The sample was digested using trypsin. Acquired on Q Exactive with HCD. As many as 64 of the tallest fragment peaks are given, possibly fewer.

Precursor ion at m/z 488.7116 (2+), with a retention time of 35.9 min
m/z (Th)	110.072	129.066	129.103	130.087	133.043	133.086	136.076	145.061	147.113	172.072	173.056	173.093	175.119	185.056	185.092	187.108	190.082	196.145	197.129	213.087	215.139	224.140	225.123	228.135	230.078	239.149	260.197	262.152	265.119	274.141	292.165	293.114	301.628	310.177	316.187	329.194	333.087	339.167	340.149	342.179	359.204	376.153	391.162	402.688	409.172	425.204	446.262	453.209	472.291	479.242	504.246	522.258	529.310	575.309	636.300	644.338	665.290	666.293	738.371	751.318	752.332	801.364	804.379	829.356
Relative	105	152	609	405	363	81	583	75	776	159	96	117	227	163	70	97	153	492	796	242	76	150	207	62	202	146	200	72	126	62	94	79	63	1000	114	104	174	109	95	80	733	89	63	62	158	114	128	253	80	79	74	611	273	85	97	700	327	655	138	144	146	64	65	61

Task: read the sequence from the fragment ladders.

The precursor ion at m/z 488.7116 carries charge 2+, so its neutral mass is 975.409 Da.

y series, reading in from the C-terminus, initial value water plus a proton (19.018):
y1 175.119: +156.101 = R
y2 262.152: +87.033 = S
y3 359.204: +97.052 = P
y4 472.291: +113.087 = L/I
y5 529.310: +57.019 = G
y6 644.338: +115.028 = a gap consistent with D
Taking the last y ion from MH+ leaves 332.08 = an unassigned stretch

For the b series, read from the N-terminus and start from a proton (1.007):
b2 173.056: +172.049 = a gap (could be D + G, in either order)
b3 333.087: +160.031 = C(+57.02)

The steps fix [gap 172.049]C[Carbamidomethyl][gap 115.028]GLPSR, where a mass stands for residues that they leave open. Read L as L or I.

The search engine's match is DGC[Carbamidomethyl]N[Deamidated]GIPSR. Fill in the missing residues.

DG weighs 172.048, for the gap of 172.049.
N[Deamidated] weighs 115.027, for the gap of 115.028.
Whole peptide: calculated 975.408 Da, measured 975.409.

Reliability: firm
Matched peaks: 133.043 imm C(cam), 145.061 a2, 173.056 b2, 175.119 y1, 228.135 y4-NH3++, 262.152 y2, 333.087 b3, 342.179 y3-NH3, 359.204 y3, 402.688 y7++, 472.291 y4, 529.310 y5, 644.338 y6